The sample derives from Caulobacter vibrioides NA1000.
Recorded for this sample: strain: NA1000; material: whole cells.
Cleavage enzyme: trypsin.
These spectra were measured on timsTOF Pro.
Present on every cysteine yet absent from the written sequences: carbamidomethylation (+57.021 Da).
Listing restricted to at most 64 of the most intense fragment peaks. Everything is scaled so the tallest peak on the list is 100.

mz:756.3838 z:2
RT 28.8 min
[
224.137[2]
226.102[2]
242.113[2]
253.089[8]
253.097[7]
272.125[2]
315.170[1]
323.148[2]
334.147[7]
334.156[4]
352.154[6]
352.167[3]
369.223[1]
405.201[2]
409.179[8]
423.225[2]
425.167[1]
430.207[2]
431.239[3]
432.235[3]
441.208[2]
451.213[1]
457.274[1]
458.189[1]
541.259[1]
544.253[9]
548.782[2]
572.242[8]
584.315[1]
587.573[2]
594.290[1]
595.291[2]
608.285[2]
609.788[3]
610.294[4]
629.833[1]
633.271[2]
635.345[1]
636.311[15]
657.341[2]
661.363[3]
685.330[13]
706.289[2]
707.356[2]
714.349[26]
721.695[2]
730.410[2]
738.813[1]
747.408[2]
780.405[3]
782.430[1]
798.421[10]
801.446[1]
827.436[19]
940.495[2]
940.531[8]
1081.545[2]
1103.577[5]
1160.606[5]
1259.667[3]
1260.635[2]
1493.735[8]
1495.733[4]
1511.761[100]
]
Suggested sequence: HDVGYILPADGQAR, 99%
Molecular formula: C66H102N20O21 | Monoisotopic mass: 1510.7528 Da | Precursor mass error: +0.1 ppm | Explained intensity: 68% | Cleavages seen: 7 of 13 | Protein match: Lipopolysaccharide biosynthesis protein (CCNA_00667, A0A0H3C6B7) | Residues: 328-341 | Precursor neutral mass: 1510.753 Da | Order not fixed by the main ion series: H1-D2, P8-D10, G11-R14
Peak annotations: 1511.761 [precursor], 714.349 [y7], 827.436 [y8], 685.330 [b6], 798.421 [b7], 544.253 [a5], 940.531 [y9], 409.179 [b4], 572.242 [b5], 253.097 [b2], 334.147 [b3-H2O], 1103.577 [y10], 1160.606 [y11], 431.239 [y4], 352.167 [b3], 780.405 [b7-H2O], 1259.667 [y12], 1081.545 [b10], 272.125 [DVG internal], 541.259 [b10²⁺]